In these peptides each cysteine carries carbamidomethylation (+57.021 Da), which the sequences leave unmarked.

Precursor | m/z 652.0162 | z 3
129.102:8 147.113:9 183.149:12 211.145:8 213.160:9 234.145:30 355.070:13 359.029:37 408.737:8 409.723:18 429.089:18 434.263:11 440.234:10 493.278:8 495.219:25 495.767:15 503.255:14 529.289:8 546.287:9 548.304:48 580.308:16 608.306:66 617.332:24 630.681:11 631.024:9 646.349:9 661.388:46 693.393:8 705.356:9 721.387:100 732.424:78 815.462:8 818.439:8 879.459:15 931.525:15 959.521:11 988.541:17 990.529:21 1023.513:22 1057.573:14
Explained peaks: 129.102 y1-H2O | 147.113 y1 | 183.149 internal-IP-CO | 211.145 internal-IP | 234.145 y2 | 409.723 b7^2+ | 434.263 y4 | 440.234 y8^2+ | 493.278 internal-EHII | 495.219 b4 | 503.255 y10-H2O^2+ | 529.289 b10-H2O^2+ | 548.304 y5 | 580.308 a5 | 608.306 b5 | 617.332 y12^2+ | 630.681 precursor-CH4SO^3+ | 661.388 y6 | 693.393 a6 | 721.387 b6 | 732.424 y7 | 815.462 y8-CH4SO | 818.439 b7 | 879.459 y8 | 931.525 b8 | 959.521 y10-CH4SO | 988.541 b9 | 1023.513 y10 | 1057.573 b10-H2O
Peptide candidates:
#1 LDEHIIPLGSM[Oxidation]AINSISK [almost certain, 99%]
Modified residues: oxidation on M11
Formula: C85H144N22O28S
Mass error: +1.4 ppm
Matched intensity: 81%
Bond coverage: 13 of 17
Protein match: Tubulin polyglutamylase complex subunit 2 (TPGS2, Q68CL5)
Protein's organism: Homo sapiens
Precursor neutral mass: 1953.027 Da

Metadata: Derived from Homo sapiens. The peptides come from proteins digested with trypsin. The technique used to fragment the peptides was HCD.